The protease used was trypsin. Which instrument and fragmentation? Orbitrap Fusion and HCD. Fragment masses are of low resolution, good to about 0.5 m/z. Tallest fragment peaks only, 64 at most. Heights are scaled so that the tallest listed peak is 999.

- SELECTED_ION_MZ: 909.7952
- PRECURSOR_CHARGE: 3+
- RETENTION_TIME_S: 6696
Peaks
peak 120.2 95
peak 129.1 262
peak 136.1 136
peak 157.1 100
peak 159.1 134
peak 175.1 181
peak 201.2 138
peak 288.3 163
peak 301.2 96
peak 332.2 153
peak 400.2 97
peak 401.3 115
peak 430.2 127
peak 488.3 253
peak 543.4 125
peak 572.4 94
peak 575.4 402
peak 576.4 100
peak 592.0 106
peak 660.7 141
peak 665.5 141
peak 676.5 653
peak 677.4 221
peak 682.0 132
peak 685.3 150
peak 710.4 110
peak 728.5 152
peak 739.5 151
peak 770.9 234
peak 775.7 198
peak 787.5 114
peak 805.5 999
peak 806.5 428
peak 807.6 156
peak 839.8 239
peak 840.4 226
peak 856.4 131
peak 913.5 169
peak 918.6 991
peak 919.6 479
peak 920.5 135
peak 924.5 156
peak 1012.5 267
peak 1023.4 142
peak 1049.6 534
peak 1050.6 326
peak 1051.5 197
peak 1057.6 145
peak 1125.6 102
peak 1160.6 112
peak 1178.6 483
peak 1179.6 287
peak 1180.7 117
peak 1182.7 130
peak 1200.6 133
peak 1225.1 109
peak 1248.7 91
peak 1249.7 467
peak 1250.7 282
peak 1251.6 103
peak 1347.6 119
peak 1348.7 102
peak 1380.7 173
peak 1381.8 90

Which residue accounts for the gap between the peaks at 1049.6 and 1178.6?
With a residue mass of 129.0, glutamate (E) matches the gap of 129.0.

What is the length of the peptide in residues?
It has 26 residues.

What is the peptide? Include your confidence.
1) VGAGDSQLKGVSTFMAEM(ox)LETASILR | 99%

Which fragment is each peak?
mz,ion
175.1,y1
288.3,y2
401.3,y3
488.3,y4
1049.6,y9
1178.6,y10
1249.7,y11
1380.7,y12
157.1,b2
400.2,b5
728.5,b8
856.4,b9
1012.5,b11
1200.6,b13
1347.6,b14
775.7,b16 2+
839.8,b17 2+
1160.6,y10-H2O
710.4,b8-H2O
1182.7,b13-H2O
592.0,b13-H2O 2+
665.5,b14-H2O 2+
129.1,a2
913.5,b10 or b18 2+
120.2,imm F
1050.6,y9 iso1
1179.6,y10 iso1
1348.7,b14 iso1
1381.8,y12 iso1

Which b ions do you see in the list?
b2, b5, b8, b9, b11, b13, b14, b16 and b17.